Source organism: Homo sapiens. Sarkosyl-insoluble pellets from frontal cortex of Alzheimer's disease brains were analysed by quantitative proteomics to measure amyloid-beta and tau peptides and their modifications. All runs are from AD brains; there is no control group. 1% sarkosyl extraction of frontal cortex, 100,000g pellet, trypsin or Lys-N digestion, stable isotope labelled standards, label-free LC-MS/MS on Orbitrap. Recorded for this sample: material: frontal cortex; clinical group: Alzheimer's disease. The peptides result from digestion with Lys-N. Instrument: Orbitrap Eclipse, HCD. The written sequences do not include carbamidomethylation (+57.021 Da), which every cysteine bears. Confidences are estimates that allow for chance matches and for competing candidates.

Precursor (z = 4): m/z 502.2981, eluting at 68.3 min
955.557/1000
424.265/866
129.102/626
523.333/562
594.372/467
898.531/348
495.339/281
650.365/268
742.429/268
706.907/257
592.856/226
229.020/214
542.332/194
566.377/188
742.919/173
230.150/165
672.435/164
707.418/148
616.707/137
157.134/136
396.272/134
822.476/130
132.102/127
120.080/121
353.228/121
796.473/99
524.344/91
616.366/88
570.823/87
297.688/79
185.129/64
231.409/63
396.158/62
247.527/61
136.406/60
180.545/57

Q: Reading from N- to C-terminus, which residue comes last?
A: Leucine or isoleucine [L/I].

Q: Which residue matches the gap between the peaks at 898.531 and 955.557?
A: For a gap of 57.026, the match is glycine (G), with residue mass 57.021.

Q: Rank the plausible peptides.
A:
* RPVAVALDTKGPEIRTGLI (prob. 0.99)

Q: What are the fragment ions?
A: 132.10 y_1, 157.13 int AL-CO, 185.13 int AL, 230.15 int TK, 297.69 b_6++, 353.23 b_3, 396.27 a_4, 424.27 b_4, 495.34 a_5, 523.33 b_5, 542.33 y_10++, 566.38 a_6, 592.86 y_11++, 594.37 b_6, 650.37 y_12++, 672.44 y_6, 706.91 y_13++, 742.43 y_14++, 822.48 b_8, 898.53 y_8, 955.56 y_9

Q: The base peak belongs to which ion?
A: m/z 955.557 is y_9: the last 9 residues (GPEIRTGLI), charge 1+.

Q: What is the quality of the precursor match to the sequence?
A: The error is -2.5 ppm, given a calculated m/z of 502.2994.